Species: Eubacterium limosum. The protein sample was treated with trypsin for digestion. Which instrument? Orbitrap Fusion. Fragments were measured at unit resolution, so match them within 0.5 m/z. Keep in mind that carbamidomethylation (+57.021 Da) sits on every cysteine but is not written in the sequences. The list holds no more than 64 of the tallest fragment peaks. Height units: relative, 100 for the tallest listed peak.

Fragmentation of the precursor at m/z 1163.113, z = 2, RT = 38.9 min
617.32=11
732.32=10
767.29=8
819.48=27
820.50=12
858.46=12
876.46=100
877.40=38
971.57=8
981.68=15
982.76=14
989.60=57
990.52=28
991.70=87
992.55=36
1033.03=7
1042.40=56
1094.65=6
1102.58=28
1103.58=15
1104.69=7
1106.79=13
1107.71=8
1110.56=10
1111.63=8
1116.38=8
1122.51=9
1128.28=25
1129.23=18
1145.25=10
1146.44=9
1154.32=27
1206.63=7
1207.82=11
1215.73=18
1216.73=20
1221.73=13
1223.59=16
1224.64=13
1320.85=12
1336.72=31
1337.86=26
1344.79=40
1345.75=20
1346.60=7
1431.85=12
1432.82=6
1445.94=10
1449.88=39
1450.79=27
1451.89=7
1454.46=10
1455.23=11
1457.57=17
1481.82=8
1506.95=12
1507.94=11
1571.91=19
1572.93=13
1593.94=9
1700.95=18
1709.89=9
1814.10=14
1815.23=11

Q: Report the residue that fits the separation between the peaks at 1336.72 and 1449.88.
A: The match is leucine or isoleucine (L/I): gap 113.16, residue mass 113.08.

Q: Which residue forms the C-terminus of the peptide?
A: Lysine, i.e. K.

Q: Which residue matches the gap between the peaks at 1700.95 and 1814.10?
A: The interval measures 113.15 and matches leucine or isoleucine (L/I), residue mass 113.08.

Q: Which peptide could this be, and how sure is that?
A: IETPALENIELLLGSDGGENLK
Probability correct: 0.99
Also possible: none found

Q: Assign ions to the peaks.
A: [(617.32, "y6"), (732.32, "y7"), (819.48, "y8"), (820.50, "y8 M+1"), (858.46, "y9-H2O"), (876.46, "y9"), (877.40, "y9 M+1"), (971.57, "y10-H2O"), (981.68, "b9"), (989.60, "y10"), (990.52, "y10 M+1"), (991.70, "y19 2+"), (1033.03, "y20-H2O 2+"), (1042.40, "y20 2+"), (1102.58, "y11"), (1103.58, "y11 M+1"), (1106.79, "y21 2+"), (1110.56, "b10"), (1111.63, "b10 M+1"), (1154.32, "precursor-H2O 2+"), (1206.63, "b11-NH3"), (1215.73, "y12"), (1223.59, "b11"), (1224.64, "b11 M+1"), (1336.72, "b12"), (1337.86, "b12 M+1"), (1344.79, "y13"), (1345.75, "y13 M+1"), (1431.85, "b13-H2O"), (1449.88, "b13"), (1450.79, "b13 M+1"), (1506.95, "b14"), (1507.94, "b14 M+1"), (1571.91, "y15"), (1572.93, "y15 M+1"), (1593.94, "b15"), (1700.95, "y16"), (1814.10, "y17"), (1815.23, "y17 M+1")]